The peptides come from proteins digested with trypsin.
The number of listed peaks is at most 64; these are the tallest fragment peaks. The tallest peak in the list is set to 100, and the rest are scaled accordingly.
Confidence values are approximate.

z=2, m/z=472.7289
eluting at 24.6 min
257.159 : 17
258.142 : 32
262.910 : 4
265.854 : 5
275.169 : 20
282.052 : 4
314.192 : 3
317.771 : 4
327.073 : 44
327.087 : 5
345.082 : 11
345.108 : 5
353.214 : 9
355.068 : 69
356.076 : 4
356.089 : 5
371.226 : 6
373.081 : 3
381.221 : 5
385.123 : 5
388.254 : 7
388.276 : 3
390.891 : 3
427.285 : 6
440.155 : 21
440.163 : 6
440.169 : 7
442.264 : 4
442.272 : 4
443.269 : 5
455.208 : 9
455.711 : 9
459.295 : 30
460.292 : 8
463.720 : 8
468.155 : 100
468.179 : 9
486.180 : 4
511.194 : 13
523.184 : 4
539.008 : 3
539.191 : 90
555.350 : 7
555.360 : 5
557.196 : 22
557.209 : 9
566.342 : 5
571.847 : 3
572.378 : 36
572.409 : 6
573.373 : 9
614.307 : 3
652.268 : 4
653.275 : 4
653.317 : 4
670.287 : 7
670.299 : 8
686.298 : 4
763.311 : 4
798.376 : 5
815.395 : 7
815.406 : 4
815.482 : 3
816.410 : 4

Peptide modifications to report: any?
Yes, the peptide has phosphorylation on Y2.

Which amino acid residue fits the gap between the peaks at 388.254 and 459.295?
The residue mass of alanine (A) is 71.037, which matches the gap of 71.041.

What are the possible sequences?
EY(ph)LALQK
Match confidence: 99%

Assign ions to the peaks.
{"257.159": "y2-H2O", "258.142": "y2-NH3", "275.169": "y2", "345.082": "a2", "355.068": "b2-H2O", "371.226": "y3-NH3", "373.081": "b2", "388.254": "y3", "442.264": "y4-NH3", "459.295": "y4", "463.720": "p-H2O^2", "468.155": "b3-H2O", "539.191": "b4-H2O", "555.350": "y5-NH3", "557.196": "b4", "572.378": "y5", "652.268": "b5-H2O", "670.287": "b5", "798.376": "y6-NH3", "815.406": "y6"}

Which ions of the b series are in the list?
b2, b4 and b5.

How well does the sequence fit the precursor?
The calculated m/z comes out at 472.7281, for an error of +1.7 ppm.